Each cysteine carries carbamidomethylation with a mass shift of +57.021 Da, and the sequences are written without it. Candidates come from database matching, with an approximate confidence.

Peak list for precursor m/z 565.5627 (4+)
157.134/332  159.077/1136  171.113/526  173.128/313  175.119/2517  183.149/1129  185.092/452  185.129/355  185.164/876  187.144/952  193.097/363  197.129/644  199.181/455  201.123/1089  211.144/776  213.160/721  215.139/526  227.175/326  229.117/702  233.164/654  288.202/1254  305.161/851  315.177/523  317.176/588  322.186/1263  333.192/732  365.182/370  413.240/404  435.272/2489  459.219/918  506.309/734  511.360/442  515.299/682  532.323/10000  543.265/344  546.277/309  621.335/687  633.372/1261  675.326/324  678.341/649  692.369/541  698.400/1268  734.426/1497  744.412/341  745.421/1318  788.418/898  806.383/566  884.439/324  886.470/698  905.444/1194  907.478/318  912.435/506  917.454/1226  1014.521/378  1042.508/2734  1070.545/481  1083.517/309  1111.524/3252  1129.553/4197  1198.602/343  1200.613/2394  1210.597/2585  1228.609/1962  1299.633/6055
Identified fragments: 157.134 is int. AL-CO, 159.077 is b2, 171.113 is int. VA, 175.119 is y1, 183.149 is int. PL-CO, 185.129 is int. AL, 185.164 is int. LV-CO, 187.144 is int. LT-CO, 197.129 is int. LT-H2O, 199.181 is int. LL-CO, 211.144 is int. PL, 213.160 is int. LV, 215.139 is int. LT, 227.175 is int. LL, 305.161 is y2-NH3, 322.186 is y2, 413.240 is int. LTTP, 435.272 is y3, 515.299 is y4-NH3, 532.323 is y4, 633.372 is y5, 734.426 is y6, 806.383 is b7, 905.444 is b8, 1014.521 is a9, 1042.508 is b9, 1111.524 is b10-H2O, 1129.553 is b10, 1200.613 is a11, 1210.597 is b11-H2O, 1228.609 is b11, 1299.633 is b12
Call: TGAYYHLVHSVALLTTPLFR, probability 0.99
PTMs: none
Error: +0.2 ppm
Matched intensity: 73%
Backbone bonds with an ion: 13 of 19
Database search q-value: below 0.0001
Measured neutral mass: 2258.222 Da

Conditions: Sample: Schistosoma mansoni. Sample conditions: material: male head; time: adult, 45 days after mouse infection; sex: male. Proteins were cut into peptides with trypsin.